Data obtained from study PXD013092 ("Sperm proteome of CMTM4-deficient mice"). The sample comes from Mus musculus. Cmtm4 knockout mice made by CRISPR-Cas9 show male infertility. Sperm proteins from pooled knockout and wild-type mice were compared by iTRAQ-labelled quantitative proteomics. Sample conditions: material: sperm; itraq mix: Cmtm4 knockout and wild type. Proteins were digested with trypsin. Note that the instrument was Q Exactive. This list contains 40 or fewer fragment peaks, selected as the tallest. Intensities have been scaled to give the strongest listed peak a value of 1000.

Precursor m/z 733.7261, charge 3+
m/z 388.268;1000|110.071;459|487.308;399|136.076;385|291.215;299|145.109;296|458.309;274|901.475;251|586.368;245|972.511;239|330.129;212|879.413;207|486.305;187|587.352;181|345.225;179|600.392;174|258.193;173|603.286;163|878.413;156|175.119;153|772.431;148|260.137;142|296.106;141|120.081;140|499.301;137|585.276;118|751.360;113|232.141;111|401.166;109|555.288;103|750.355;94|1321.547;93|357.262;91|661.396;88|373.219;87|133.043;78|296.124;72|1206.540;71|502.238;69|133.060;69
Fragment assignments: 110.071 is H immonium, 136.076 is Y immonium, 145.109 is cleaved tag, 232.141 is b1, 291.215 is y1, 345.225 is b2, 388.268 is y2, 458.309 is b3, 555.288 is b9^2, 586.368 is y4, 587.352 is b4, 772.431 is b6, 901.475 is b7, 972.511 is b8
Suggested sequence: (+144.10)-SLLEGQEAHYNNLPTPK(+144.10), probability 99%
Mods: an iTRAQ 4-plex tag on the N-terminus and an iTRAQ 4-plex tag on K17
Elemental formula: C92[13C]6H155N25[15N]2O30
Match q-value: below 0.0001
Protein's organism: Mus musculus
Measured neutral mass: 2198.156 Da
Order not shown by the fragments: G5-Q6, Y10-L13, P14-T15